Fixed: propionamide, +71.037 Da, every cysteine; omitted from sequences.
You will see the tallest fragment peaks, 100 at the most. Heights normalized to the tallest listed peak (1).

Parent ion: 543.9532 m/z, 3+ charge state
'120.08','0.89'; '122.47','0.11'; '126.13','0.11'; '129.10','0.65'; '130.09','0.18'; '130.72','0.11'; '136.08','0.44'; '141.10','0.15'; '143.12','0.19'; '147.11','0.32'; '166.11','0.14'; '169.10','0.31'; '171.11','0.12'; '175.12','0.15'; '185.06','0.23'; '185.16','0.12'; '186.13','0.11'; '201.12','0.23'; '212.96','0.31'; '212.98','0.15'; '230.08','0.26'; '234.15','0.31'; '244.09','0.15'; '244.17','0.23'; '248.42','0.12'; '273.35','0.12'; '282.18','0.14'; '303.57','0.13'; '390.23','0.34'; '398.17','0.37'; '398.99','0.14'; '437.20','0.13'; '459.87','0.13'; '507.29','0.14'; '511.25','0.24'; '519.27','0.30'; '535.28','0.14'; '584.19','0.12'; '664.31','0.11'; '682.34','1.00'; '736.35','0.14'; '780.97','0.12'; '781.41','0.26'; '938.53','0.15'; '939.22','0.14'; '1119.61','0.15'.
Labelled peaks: 147.11 = y1; 234.15 = y2; 390.23 = y4; 519.27 = y5; 682.34 = y6; 781.41 = y7; 1119.61 = y11; 230.08 = b2; 398.17 = b4; 511.25 = b5; 736.35 = b8; 129.10 = y1-H2O; 130.09 = y1-NH3; 141.10 = internal-PA-CO; 143.12 = internal-GL-CO; 169.10 = internal-PA; 171.11 = internal-GL; 282.18 = internal-PAL; 507.29 = internal-PALPAG; 136.08 = Imm-Y
Rank 1: DNPALPAGLVYEGVSK - very high
Molecular formula: C73H116N18O24 | Error: -2.0 ppm | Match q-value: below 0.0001 | Precursor neutral mass: 1628.838 Da | Order not shown by the fragments: D1-N2, P3-A4, P6-G8, G13-V14

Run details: Sample organism: Bos taurus. Sample details: strain: German Holstein; material: kidney cortex and medulla; medium: total mixed ration, 15% crude protein. The protein sample was treated with trypsin for digestion. Spectrometer: Q Exactive HF.